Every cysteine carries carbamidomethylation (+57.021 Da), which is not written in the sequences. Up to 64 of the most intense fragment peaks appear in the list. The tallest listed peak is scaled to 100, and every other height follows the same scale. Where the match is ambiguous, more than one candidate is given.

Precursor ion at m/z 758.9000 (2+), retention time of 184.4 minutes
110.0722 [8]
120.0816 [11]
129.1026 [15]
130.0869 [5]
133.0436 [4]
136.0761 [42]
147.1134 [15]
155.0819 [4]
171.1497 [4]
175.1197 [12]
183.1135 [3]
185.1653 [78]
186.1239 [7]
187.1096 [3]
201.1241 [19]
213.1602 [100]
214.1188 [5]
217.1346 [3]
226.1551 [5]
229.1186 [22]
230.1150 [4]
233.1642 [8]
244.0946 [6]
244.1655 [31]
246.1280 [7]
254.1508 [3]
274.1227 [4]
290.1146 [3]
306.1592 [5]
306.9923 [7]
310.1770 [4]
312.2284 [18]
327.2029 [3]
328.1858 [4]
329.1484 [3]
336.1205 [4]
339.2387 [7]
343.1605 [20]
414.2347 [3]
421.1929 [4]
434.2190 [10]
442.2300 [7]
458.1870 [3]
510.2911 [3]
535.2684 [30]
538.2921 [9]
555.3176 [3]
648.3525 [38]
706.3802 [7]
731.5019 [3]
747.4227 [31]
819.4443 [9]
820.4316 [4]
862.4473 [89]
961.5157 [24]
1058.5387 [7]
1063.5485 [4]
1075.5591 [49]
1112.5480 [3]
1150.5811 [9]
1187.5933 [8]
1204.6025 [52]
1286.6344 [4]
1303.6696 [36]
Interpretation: LVVENVDVLTQMR with an M+1 precursor - fairly confident, 90%
Calculated mass: 1514.8127 Da | Cleavages seen: 11 of 12 | From protein: Nck-associated protein 1 (NCKAP1, Q9Y2A7) | Position in protein: 869-881 | Taxon: Homo sapiens | Neutral mass: 1515.785 Da (M+1 peak) | Residues the ladder does not order: L1-V2
Peak identities: b2 = 213.1602, y7 = 862.4473, a2 = 185.1653, y10 = 1204.6025, y9 = 1075.5591, y5 = 648.3525, y11 = 1303.6696, y6 = 747.4227, y4 = 535.2684, y8 = 961.5157, VE internal = 229.1186, VEN internal = 343.1605, VE-CO internal = 201.1241, b3 = 312.2284, y1 = 175.1197, y3 = 434.2190, VVEN internal = 442.2300, y9-NH3 = 1058.5387, NV-CO internal = 186.1239, EN internal = 244.0946, NV internal = 214.1188, y2 = 306.1592, VVE internal = 328.1858, y11-NH3 = 1286.6344, TQ internal = 230.1150, VVE-H2O internal = 310.1770, b5 = 555.3176, ENVD internal = 458.1870, NVD internal = 329.1484

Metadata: The sample under study is from Homo sapiens. Experimental condition: strain: HEK293T; material: cells; method: Q Exactive, data-dependent MS/MS. Digestion enzyme: trypsin. For these spectra the fragmentation method was HCD.